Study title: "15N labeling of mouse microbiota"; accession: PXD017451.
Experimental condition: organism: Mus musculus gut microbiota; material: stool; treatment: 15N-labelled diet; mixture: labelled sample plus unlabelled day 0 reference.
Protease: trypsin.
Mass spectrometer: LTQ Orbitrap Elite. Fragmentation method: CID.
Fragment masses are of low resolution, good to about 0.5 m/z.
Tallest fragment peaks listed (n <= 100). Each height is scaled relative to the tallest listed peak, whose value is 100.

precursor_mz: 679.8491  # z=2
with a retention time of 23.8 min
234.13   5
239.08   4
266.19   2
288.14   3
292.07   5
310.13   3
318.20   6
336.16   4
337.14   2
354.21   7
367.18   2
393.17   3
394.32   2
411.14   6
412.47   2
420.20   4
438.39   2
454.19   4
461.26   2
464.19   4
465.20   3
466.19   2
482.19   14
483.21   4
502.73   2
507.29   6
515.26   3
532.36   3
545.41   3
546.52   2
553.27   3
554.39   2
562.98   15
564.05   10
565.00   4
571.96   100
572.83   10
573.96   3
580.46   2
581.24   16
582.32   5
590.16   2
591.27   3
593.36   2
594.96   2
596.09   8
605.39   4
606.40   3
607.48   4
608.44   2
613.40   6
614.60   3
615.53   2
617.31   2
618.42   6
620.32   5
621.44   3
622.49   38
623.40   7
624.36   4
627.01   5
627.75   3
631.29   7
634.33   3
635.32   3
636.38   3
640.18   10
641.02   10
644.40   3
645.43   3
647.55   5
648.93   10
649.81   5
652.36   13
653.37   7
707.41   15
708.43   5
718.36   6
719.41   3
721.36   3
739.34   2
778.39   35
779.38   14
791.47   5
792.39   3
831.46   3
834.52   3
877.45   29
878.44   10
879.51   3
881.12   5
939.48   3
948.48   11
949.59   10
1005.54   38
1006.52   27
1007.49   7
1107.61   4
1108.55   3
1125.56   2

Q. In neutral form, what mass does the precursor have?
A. M = (m/z − 1.00728) × 2 = 1357.684 Da.

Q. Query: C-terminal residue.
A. Lysine (K)

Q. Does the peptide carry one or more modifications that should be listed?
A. No, nothing to report.

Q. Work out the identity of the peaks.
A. 234.13 -> y2, 420.20 -> y4, 507.29 -> y5, 620.32 -> y6, 707.41 -> y7, 778.39 -> y8, 877.45 -> y9, 948.48 -> y10, 1005.54 -> y11, 571.96 -> y12^2, 622.49 -> y13^2, 411.14 -> b4, 482.19 -> b5, 581.24 -> b6, 652.36 -> b7, 739.34 -> b8, 939.48 -> b10, 562.98 -> y12-H2O^2, 336.16 -> b3-H2O, 393.17 -> b4-H2O, 464.19 -> b5-H2O, 634.33 -> b7-H2O, 721.36 -> b8-H2O, 1107.61 -> b12-H2O, 454.19 -> a5, 553.27 -> a6, 483.21 -> b5+i, 582.32 -> b6+i, 653.37 -> b7+i, 708.43 -> y7+i, 779.38 -> y8+i, 878.44 -> y9+i, 1006.52 -> y11+i, 1108.55 -> b12-H2O+i

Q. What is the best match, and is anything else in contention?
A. DTHGAVASLSSVSK (99%)